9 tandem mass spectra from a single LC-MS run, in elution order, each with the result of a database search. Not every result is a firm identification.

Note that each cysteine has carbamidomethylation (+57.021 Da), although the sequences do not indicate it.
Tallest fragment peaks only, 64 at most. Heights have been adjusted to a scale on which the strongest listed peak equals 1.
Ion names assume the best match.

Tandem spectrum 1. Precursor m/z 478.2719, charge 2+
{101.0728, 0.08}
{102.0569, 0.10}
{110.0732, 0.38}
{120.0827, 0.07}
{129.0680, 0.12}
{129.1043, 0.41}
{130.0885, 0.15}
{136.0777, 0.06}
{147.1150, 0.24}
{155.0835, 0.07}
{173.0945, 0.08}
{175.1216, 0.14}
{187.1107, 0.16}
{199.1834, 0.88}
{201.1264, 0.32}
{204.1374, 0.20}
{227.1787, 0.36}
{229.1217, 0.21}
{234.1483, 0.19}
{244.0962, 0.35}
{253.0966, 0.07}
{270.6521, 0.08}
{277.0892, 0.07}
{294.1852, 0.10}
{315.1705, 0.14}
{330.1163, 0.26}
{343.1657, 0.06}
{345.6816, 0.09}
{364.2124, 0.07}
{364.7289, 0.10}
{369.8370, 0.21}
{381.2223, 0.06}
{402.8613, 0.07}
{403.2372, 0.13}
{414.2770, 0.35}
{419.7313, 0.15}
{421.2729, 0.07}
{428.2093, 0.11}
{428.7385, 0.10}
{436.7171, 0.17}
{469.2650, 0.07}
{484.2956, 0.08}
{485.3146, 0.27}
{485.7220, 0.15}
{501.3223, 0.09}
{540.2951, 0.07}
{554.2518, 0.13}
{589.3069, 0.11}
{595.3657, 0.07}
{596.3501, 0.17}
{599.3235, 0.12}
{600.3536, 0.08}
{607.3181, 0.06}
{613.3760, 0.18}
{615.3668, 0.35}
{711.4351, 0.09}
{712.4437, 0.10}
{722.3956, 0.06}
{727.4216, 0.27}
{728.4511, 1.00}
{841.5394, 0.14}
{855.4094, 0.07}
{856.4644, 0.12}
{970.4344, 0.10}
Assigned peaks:
129.1043: y1-H2O
244.0962: b3
414.2770: y4
485.3146: y5
147.1150: y1
204.1374: y2
613.3760: y6
596.3501: y6-NH3
187.1107: y2-NH3
130.0885: y1-NH3
315.1705: a4
129.0680: b2
712.4437: y7
101.0728: a2
469.2650: p-H2O++
343.1657: b4
Peptide matches: {"AGN[Deamidated]VQAPIGK": "very high, 99%"}
Chemical formula: C41H70N12O14
Intensity explained: 28%
Bond coverage: 7 of 9
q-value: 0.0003
Order taken from the database: A1-G2, P7-I8

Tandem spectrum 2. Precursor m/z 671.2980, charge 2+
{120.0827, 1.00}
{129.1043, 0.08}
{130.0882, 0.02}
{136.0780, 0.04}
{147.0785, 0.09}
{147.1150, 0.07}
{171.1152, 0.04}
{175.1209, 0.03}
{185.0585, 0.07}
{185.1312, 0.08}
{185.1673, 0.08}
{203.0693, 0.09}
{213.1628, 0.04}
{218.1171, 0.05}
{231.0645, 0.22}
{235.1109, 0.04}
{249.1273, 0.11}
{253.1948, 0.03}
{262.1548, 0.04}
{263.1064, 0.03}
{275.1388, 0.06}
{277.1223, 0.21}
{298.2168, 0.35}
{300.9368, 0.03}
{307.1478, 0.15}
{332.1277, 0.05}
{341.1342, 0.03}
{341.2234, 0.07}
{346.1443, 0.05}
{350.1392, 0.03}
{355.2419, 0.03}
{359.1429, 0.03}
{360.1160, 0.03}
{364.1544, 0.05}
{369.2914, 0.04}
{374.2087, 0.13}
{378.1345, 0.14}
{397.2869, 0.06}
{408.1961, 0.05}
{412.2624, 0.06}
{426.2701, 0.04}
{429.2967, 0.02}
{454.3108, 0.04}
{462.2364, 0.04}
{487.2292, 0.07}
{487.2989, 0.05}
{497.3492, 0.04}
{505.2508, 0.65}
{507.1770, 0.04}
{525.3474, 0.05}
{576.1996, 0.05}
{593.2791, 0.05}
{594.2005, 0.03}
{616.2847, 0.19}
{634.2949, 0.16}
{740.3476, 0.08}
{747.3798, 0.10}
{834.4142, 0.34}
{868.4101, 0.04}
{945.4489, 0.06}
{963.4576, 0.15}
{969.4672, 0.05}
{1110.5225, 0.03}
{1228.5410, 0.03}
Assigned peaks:
120.0827: Imm-F
505.2508: y4
834.4142: y7
231.0645: b2
277.1223: FE internal
616.2847: y5-H2O
634.2949: y5
307.1478: y2
963.4576: y8
378.1345: b3
249.1273: FE-CO internal
747.3798: y6
203.0693: a2
129.1043: y1-H2O
147.1150: y1
945.4489: y8-H2O
576.1996: b5-H2O
408.1961: y3
364.1544: FES internal
346.1443: FES-H2O internal
507.1770: b4
235.1109: DF-CO internal
359.1429: PTC internal
1110.5225: y9
350.1392: a3
263.1064: DF internal
341.1342: PTC-H2O internal
130.0882: y1-NH3
Peptide matches: {"DDFESIEPTCK at M+1": "very high, 99%"}
Chemical formula: C56H85N13O23S
Intensity explained: 66%
Bond coverage: 9 of 10
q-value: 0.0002
Order taken from the database: none

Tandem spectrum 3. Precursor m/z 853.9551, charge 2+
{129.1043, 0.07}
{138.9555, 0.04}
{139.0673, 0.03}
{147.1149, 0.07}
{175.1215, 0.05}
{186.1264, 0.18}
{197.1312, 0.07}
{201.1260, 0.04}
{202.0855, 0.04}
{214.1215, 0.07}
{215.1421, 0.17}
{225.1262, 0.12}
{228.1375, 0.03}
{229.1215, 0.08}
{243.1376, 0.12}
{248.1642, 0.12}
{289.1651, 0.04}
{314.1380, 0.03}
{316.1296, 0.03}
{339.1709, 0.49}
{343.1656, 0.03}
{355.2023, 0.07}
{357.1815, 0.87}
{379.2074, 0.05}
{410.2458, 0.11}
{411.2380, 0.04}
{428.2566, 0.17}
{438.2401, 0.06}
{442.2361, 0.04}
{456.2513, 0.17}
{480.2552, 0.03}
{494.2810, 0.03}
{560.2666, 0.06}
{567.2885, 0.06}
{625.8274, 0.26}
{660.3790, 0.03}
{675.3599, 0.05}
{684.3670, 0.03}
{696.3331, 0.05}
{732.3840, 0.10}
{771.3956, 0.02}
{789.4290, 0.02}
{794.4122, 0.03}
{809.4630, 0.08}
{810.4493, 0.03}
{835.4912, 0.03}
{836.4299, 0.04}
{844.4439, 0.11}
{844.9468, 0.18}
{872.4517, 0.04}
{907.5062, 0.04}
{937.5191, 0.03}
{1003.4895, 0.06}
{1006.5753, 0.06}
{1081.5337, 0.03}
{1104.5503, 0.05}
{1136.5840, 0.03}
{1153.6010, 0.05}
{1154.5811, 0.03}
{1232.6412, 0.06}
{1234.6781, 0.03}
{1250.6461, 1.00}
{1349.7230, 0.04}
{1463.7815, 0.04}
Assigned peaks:
1250.6461: y11
357.1815: b3
339.1709: b3-H2O
625.8274: y11++
844.9468: p-H2O++ isotope
186.1264: NV-CO internal
456.2513: b4
428.2566: a4
215.1421: a2
225.1262: b2-H2O
243.1376: b2
248.1642: y2
844.4439: p-H2O++
732.3840: y13++
129.1043: y1-H2O
147.1149: y1
214.1215: NV internal
197.1312: VP internal
567.2885: y5
1232.6412: y11-H2O
438.2401: b4-H2O
1153.6010: y10
675.3599: y12++
379.2074: y3
696.3331: y6
1349.7230: y12
442.2361: PSEK internal
937.5191: y8
684.3670: PSEKLE internal
480.2552: y4
228.1375: IN internal
314.1380: PSE internal
771.3956: b14-H2O++
Peptide matches: {"EINVPSEKLESTMTK at M+1": "very high, 99%"}
Chemical formula: C72H124N18O27S
Intensity explained: 79%
Bond coverage: 11 of 14
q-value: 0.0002
Order taken from the database: E1-I2, S6-E7, K8-L9

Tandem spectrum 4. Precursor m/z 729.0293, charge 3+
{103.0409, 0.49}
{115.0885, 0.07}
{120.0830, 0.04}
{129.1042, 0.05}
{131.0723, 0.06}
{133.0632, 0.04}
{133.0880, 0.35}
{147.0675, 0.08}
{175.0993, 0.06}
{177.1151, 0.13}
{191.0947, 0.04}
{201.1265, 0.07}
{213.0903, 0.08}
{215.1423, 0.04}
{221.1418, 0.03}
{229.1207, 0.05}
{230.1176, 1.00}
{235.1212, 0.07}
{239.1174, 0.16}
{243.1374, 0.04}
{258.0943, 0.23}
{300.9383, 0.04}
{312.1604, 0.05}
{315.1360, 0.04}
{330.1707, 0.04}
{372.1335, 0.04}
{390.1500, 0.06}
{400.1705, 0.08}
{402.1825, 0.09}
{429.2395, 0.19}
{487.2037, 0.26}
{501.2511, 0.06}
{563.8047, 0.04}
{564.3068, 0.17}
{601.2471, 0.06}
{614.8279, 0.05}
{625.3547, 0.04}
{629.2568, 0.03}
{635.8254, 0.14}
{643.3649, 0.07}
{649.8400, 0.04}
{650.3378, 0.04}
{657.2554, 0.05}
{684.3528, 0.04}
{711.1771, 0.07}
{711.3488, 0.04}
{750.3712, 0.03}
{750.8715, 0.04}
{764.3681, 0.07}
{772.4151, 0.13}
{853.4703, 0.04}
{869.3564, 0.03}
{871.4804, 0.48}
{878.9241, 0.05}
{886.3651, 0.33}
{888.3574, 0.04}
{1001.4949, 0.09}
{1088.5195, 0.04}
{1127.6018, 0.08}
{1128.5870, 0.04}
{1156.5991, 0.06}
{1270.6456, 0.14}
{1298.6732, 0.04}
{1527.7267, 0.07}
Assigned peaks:
1001.4949: y9
201.1265: b2
501.2511: y9++
312.1604: b3-H2O
330.1707: b3
650.3378: y12++ isotope
649.8400: y12++
1088.5195: y10
1298.6732: y12
Peptide matches: {"VTELEEN[Deamidated]APLSPGDYGHISR": "low, 60%", "none of these": "low, 40%"}

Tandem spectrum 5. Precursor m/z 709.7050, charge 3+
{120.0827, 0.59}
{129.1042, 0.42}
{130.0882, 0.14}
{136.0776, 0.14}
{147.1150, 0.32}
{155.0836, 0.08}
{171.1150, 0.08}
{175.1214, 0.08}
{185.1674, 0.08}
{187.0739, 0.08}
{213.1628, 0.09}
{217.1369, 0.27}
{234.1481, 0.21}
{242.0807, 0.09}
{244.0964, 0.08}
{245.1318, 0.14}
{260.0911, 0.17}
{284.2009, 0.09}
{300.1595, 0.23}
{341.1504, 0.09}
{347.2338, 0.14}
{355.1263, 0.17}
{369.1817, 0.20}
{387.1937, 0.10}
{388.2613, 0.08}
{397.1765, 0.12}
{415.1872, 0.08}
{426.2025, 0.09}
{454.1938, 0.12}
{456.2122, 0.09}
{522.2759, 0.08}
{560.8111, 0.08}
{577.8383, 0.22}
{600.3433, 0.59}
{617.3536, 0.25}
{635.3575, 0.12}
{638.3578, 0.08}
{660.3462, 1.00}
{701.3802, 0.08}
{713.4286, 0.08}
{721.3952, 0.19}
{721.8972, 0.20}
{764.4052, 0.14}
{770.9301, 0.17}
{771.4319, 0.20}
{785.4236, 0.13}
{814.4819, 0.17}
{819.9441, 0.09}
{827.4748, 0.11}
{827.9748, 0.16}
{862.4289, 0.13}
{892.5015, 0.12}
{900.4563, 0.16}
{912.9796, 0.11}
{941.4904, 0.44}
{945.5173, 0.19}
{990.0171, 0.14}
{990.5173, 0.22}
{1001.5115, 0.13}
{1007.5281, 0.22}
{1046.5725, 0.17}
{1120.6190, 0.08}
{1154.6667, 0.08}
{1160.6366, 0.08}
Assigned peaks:
660.3462: y19+++
120.0827: Imm-F
600.3433: y6-H2O
941.4904: y18++
129.1042: y1-H2O
147.1150: y1
217.1369: a2
990.5173: y9
234.1481: y2
347.2338: y3
136.0776: Imm-Y
990.0171: y19++
130.0882: y1-NH3
245.1318: b2
862.4289: y8
912.9796: y17++
341.1504: PGGE internal
819.9441: y15++
1160.6366: y11
244.0964: GGE internal
Peptide matches: {"FPGGETLTYGLKEDGVDLSK at M+1": "very high, 99%"}
Chemical formula: C95H148N22O33
Intensity explained: 48%
Bond coverage: 10 of 19
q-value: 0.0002
Order taken from the database: G4-E5, T6-Y9, G10-L11, E13-D17

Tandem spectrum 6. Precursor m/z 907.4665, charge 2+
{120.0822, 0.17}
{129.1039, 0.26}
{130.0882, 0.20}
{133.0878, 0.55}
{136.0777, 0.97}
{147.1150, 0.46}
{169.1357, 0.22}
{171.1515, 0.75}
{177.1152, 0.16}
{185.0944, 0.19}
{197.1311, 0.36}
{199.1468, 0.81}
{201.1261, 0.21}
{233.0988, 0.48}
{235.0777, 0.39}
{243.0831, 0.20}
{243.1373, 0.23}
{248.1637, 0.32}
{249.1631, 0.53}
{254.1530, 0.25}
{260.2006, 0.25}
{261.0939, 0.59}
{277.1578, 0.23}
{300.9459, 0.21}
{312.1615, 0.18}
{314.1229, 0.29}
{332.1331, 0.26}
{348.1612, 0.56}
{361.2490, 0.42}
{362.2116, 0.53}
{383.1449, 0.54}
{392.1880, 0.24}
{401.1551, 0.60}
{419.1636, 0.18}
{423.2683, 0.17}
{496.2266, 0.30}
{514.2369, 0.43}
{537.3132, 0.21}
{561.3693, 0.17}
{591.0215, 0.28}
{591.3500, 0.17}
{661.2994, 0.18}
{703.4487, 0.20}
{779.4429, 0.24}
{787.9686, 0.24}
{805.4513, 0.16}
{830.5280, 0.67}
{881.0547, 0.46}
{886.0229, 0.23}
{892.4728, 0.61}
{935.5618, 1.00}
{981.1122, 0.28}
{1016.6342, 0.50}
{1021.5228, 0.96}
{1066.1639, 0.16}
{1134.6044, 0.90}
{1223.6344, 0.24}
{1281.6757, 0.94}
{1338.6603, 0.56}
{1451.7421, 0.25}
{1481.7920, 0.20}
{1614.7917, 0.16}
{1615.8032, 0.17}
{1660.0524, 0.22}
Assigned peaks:
1021.5228: y9
1281.6757: y11
1134.6044: y10
892.4728: y8
401.1551: b4-H2O
261.0939: b2
233.0988: a2
147.1150: y1
514.2369: b5-H2O
361.2490: y3
248.1637: y2
314.1229: b3-H2O
129.1039: y1-H2O
332.1331: b3
1481.7920: y13
130.0882: y1-NH3
243.0831: b2-H2O
419.1636: b4
561.3693: y5
120.0822: Imm-F
Peptide matches: {"EMASLFLESDESILTK at M+1": "very high, 99%"}
Chemical formula: C79H129N17O29S
Intensity explained: 36%
Bond coverage: 11 of 15
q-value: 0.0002
Order taken from the database: E1-M2, S9-E11, S12-I13

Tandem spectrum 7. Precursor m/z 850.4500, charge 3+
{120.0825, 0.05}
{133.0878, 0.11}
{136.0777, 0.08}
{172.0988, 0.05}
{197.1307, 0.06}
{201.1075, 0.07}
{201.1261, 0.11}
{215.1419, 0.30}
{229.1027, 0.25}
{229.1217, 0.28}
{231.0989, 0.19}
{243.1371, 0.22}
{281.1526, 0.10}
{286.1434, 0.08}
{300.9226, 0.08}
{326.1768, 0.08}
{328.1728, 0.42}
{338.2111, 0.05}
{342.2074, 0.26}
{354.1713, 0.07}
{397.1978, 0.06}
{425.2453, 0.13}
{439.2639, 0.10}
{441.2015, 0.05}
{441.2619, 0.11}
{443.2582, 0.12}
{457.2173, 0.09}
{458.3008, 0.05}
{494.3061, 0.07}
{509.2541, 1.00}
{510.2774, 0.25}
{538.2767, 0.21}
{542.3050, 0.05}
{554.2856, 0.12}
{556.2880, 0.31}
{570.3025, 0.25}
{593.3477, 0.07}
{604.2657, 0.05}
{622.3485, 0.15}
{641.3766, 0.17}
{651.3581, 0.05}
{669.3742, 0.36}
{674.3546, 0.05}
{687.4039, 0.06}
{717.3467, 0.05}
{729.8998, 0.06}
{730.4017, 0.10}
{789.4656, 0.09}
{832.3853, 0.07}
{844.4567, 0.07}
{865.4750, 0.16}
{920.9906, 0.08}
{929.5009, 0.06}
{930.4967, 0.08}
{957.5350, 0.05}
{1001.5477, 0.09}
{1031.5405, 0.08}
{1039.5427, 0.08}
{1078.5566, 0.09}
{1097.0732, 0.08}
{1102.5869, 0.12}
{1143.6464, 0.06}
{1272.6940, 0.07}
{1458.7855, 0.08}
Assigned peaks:
215.1419: a2
243.1371: b2
865.4750: y16++
730.4017: y6
136.0777: Imm-Y
1039.5427: y19++
1097.0732: y20++
1458.7855: y13
920.9906: y17-NH3++
593.3477: y5
1272.6940: y11
844.4567: y7
729.8998: y13++
929.5009: y17++
1143.6464: y10
338.2111: b3-H2O
957.5350: y8
120.0825: Imm-F
Peptide matches: {"ELLDGYQGTISVESVLNHGTIFR at M+1": "very high, 99%"}
Chemical formula: C113H178N30O37
Intensity explained: 20%
Bond coverage: 12 of 22
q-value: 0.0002
Order taken from the database: E1-L2, G5-Y6, G8-I10, S11-V12, S14-V15, G19-R23

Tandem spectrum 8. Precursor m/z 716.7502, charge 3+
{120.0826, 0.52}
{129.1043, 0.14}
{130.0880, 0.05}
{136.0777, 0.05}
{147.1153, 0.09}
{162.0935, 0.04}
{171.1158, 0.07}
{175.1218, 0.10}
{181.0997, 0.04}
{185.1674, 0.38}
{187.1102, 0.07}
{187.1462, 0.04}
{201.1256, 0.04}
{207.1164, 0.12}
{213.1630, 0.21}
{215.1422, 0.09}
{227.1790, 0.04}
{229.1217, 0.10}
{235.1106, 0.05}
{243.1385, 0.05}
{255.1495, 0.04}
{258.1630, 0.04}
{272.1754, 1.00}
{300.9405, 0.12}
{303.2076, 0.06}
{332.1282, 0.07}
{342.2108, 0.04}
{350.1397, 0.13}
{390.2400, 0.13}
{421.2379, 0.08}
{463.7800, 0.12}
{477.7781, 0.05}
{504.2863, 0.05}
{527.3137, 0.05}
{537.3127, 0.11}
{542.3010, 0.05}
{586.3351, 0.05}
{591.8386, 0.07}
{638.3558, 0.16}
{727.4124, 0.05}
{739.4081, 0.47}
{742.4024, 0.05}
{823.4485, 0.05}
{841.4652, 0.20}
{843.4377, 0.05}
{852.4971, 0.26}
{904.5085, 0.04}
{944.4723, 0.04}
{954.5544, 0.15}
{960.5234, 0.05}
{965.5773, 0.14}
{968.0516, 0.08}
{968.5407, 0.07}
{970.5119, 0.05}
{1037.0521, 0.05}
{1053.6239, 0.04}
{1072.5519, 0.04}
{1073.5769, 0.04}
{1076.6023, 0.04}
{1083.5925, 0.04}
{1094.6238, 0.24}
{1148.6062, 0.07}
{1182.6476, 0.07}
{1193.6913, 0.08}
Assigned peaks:
120.0826: Imm-F
739.4081: y7
185.1674: a2
852.4971: y8
1094.6238: y10
213.1630: b2
841.4652: b8
638.3558: y6
954.5544: b9
965.5773: y9
129.1043: y1-H2O
390.2400: y4
207.1164: FS-CO internal
537.3127: y5
229.1217: VE internal
215.1422: LT internal
147.1153: y1
421.2379: b8++
968.0516: y18++
1193.6913: y11
1182.6476: b11
591.8386: b11++
187.1102: y4-NH3++
303.2076: y3
235.1106: FS internal
823.4485: b8-H2O
130.0880: y1-NH3
477.7781: b9++
243.1385: EL internal
527.3137: b10++
727.4124: b7
201.1256: VE-CO internal
1053.6239: b10
187.1462: LT-CO internal
1076.6023: y10-H2O
227.1790: LL internal
Peptide matches: {"LVGQSNKNIVELLTTFSGVK at M+1": "very high, 99%"}
Chemical formula: C96H163N25O30
Intensity explained: 64%
Bond coverage: 13 of 19
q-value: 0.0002
Order taken from the database: L1-V2, G3-K7, G18-V19

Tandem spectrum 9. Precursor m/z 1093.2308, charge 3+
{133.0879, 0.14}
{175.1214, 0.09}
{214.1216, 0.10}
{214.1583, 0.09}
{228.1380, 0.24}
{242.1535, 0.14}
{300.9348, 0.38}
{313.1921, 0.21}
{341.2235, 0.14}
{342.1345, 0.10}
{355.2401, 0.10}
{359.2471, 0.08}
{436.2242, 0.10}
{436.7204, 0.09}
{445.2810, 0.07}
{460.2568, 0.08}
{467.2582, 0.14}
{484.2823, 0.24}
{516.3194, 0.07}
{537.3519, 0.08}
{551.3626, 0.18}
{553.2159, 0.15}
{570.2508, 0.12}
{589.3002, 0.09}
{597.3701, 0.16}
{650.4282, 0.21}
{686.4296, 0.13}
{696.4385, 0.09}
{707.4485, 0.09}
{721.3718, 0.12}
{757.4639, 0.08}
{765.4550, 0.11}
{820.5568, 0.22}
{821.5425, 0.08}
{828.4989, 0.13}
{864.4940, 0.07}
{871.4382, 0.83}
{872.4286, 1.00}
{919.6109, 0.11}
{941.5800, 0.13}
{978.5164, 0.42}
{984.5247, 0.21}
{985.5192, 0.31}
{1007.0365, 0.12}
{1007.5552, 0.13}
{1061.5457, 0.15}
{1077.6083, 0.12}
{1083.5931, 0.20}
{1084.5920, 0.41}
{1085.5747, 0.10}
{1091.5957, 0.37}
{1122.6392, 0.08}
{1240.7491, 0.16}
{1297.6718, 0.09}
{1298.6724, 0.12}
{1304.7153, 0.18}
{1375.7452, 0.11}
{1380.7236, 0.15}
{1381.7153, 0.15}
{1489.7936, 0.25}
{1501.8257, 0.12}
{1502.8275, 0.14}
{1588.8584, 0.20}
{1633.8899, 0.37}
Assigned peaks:
871.4382: y8
1084.5920: y10 isotope
228.1380: b2
650.4282: b6
984.5247: y9
1083.5931: y10
551.3626: b5
341.2235: b3
570.2508: PDEID internal
919.6109: b9
436.2242: y8++
342.1345: PDE internal
707.4485: b7
589.3002: y5
175.1214: y1
359.2471: y3
Peptide matches: {"LNIPIVGIVDTN[Deamidated]CDPDEIDVVIPANDDAIR at M+1": "low, 60%", "LNIPIVGIVDTNCDPDEIDVVIPAN[Deamidated]DDAIR at M+1": "very low, 20%", "LNIPIVGIVDTNCDPDEIDVVIPANDDAIR at M+2": "very low, 10%"}

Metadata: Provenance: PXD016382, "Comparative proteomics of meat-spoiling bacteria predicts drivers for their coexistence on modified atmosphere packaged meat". Digested with trypsin. Which instrument and fragmentation? Q Exactive HF-X and HCD.